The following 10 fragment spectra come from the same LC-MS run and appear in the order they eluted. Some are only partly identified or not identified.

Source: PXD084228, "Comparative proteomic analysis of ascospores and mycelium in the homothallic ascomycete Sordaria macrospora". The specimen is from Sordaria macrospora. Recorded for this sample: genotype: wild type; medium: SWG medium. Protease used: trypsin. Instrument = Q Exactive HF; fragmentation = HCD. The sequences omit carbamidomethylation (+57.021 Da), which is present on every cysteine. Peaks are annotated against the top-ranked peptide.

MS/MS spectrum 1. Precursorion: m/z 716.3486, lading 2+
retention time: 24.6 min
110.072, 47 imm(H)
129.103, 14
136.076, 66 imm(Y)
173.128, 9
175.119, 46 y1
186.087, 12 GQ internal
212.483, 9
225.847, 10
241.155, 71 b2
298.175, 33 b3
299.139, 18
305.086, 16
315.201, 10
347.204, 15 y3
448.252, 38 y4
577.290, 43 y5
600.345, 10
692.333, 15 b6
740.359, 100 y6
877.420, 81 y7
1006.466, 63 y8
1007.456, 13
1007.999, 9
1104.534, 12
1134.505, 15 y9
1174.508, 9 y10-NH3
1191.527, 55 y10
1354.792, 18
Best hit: (+27.99)-IVGQEHYETATR
Confidence in the match: fairly high
Mass error: +2.5 ppm; Explained intensity: 83%; Organism: Sordaria macrospora

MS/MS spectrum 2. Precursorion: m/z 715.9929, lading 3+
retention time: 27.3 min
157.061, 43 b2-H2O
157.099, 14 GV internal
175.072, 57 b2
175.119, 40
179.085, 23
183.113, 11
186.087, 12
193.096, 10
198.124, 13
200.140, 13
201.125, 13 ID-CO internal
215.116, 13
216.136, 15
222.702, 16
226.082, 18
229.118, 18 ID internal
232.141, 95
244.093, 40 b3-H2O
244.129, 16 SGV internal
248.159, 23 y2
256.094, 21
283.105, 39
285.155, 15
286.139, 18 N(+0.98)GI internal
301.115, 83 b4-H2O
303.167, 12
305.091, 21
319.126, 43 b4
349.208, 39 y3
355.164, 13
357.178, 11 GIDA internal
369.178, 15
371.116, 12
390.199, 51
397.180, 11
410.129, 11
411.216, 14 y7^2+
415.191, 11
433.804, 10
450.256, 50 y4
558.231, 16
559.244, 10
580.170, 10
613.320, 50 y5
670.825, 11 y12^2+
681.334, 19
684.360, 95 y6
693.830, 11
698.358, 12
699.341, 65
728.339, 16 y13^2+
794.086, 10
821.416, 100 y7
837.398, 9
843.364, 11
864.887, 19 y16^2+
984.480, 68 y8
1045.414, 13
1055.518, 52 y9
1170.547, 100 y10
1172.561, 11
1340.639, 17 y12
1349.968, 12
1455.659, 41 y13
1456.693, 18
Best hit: SSSGVGSEN(+0.98)GIDAYHAYTTTK
Confidence in the match: fairly high
Mass error: +3.3 ppm; Explained intensity: 58%; Organism: Sordaria macrospora

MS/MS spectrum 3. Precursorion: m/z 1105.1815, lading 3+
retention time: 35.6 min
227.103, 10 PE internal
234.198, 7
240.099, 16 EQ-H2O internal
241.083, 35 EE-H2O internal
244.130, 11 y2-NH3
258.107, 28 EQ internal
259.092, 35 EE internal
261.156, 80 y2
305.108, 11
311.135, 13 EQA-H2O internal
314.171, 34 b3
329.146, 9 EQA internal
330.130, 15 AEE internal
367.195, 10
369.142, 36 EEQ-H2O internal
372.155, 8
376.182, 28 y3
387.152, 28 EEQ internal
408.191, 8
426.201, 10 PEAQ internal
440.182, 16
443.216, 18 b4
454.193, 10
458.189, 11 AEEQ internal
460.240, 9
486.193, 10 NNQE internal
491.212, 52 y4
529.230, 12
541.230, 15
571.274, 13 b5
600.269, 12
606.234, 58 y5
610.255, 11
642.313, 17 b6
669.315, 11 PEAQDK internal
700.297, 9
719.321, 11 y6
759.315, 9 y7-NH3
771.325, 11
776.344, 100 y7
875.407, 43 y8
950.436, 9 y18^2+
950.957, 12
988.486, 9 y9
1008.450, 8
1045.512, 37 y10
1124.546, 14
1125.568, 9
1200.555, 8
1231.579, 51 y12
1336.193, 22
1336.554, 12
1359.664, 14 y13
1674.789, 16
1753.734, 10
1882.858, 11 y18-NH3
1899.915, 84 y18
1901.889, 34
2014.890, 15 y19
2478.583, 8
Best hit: LAEEQAANNQEVDPEAQDKGEGLVGIDDDNK as its M+2 isotope
Confidence in the match: medium
Also possible: LAEEQAAN(+0.98)NQEVDPEAQDKGEGLVGIDDDNK as its M+1 isotope, very low; LAEEQAANN(+0.98)QEVDPEAQDKGEGLVGIDDDNK as its M+1 isotope, very low
The 1 Da shift has two readings: isotope or deamidation.
Organism: Sordaria macrospora

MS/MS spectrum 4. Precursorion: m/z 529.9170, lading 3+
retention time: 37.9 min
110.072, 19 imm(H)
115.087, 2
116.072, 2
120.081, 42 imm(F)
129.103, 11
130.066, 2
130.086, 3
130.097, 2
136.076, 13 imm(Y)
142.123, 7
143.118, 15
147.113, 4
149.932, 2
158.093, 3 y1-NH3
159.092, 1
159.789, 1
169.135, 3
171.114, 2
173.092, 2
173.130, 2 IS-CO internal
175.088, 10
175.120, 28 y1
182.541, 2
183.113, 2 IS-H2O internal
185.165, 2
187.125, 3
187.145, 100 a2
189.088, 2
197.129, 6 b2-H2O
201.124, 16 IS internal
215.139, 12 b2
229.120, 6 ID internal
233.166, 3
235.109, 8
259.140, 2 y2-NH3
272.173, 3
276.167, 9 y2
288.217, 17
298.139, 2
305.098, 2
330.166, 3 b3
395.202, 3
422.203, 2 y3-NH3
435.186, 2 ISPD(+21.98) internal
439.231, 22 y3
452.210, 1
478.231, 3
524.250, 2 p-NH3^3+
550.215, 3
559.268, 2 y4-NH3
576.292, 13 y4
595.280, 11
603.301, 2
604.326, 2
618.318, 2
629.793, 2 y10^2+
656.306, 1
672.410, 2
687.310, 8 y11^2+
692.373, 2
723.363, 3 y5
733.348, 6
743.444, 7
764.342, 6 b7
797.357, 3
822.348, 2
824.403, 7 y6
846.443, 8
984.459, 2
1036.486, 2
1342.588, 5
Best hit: TIDISPDTFHYTR with a sodium ion in place of a proton (+21.982 Da); the site is not settled
Confidence in the match: fairly high
Organism: Sordaria macrospora

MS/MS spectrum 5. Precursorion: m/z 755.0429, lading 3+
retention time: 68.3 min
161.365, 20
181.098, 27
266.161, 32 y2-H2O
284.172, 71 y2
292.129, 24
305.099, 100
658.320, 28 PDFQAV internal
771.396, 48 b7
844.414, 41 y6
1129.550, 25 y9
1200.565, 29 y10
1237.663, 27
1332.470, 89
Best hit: LPDFQAVYQADGITCWIHK as its M+1 isotope
Confidence in the match: fairly high
Explained intensity: 49%; Organism: Sordaria macrospora

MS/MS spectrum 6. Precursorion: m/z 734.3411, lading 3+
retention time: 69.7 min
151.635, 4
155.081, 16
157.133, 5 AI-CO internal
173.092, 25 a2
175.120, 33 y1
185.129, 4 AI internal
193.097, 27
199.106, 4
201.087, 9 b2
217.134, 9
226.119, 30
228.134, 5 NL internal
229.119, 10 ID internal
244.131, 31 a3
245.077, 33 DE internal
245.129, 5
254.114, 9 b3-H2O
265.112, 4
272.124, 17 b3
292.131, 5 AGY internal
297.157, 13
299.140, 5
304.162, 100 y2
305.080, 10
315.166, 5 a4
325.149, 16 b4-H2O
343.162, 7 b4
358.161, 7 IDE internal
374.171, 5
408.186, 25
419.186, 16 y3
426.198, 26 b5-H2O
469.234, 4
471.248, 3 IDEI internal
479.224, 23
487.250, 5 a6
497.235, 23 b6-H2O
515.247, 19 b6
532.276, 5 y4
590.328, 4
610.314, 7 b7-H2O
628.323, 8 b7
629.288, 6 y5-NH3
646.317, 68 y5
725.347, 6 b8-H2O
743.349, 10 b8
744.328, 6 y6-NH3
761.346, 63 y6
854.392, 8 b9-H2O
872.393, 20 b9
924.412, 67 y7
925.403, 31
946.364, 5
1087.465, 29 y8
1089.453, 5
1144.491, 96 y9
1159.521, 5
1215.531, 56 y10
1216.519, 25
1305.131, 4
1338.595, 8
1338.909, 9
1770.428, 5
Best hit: EAAATAIDEIAGYYDNLDER as its M+1 isotope
Confidence in the match: high
Explained intensity: 75%; Organism: Sordaria macrospora

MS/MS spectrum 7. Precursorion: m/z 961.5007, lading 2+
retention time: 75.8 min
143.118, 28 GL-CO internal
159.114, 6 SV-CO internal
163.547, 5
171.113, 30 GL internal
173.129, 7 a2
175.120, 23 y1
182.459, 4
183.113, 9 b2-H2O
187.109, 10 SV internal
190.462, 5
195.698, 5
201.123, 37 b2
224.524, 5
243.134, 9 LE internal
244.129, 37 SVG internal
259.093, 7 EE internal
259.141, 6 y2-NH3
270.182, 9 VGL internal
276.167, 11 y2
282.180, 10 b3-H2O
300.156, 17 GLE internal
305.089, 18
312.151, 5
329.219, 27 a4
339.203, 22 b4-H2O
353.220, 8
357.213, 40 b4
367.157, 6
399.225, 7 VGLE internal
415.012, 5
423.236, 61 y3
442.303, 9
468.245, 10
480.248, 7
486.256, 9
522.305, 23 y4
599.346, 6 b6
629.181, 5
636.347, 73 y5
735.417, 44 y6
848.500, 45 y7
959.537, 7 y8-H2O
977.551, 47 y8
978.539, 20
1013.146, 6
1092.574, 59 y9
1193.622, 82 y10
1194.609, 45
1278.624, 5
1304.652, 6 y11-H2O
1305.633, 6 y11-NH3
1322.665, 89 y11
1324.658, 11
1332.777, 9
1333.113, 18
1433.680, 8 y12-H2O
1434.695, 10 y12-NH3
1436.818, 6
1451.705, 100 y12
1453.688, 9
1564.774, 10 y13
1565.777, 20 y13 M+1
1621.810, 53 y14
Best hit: ISVGLEETDELVNVFTR as its M+1 isotope
Confidence in the match: high
Explained intensity: 82%; Organism: Sordaria macrospora

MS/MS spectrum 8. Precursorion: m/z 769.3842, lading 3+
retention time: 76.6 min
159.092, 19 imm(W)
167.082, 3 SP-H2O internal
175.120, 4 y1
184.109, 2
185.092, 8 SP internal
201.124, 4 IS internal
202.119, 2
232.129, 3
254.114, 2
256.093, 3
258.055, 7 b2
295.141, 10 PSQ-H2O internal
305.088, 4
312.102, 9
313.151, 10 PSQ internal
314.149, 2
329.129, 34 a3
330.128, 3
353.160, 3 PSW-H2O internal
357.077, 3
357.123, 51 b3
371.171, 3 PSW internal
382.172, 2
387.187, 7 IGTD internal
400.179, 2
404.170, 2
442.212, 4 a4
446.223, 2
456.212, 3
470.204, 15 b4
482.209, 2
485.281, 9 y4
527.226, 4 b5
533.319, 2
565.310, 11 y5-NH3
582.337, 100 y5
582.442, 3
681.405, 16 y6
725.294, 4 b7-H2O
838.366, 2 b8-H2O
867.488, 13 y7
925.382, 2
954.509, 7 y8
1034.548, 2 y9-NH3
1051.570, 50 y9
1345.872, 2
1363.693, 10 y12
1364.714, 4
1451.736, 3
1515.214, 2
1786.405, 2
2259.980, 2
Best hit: CN(-17.03)VIGTDISPSQPSWVPPNVR
Confidence in the match: medium

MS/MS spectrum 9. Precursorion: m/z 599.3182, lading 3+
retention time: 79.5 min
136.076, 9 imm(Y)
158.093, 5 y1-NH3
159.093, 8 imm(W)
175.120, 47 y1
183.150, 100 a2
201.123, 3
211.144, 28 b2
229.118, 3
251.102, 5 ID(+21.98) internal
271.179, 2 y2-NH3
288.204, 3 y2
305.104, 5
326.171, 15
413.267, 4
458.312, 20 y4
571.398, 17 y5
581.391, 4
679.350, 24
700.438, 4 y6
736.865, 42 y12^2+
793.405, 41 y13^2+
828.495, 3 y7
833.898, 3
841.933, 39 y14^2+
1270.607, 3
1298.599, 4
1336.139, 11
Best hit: IPIDYSWAQELGLIR, carrying a sodium ion in place of a proton (+21.982 Da) at an undetermined site
Confidence in the match: fairly high
Organism: Sordaria macrospora

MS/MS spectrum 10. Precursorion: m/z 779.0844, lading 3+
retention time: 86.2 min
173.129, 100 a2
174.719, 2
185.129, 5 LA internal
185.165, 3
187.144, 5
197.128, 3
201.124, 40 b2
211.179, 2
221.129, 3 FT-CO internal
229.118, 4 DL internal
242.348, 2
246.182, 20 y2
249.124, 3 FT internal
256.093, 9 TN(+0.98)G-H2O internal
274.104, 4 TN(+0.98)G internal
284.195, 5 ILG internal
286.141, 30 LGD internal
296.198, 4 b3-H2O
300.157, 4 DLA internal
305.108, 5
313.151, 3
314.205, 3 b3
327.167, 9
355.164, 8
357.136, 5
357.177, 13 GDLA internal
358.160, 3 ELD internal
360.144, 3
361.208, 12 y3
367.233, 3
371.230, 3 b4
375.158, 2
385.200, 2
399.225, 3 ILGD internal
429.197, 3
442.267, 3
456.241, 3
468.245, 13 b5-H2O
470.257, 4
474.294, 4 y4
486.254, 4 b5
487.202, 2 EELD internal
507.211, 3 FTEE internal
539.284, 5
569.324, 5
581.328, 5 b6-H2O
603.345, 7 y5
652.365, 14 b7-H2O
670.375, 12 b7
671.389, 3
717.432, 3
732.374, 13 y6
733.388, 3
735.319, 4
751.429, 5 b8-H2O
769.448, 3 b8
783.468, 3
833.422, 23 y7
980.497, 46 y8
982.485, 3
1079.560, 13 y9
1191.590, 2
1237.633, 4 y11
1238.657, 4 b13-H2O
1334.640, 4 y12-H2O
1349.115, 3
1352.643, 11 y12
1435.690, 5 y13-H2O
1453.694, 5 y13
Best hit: SILGDLAVLTN(+0.98)GTVFTEELDVK
Confidence in the match: fairly high
Mass error: +4.6 ppm; Explained intensity: 82%; Organism: Sordaria macrospora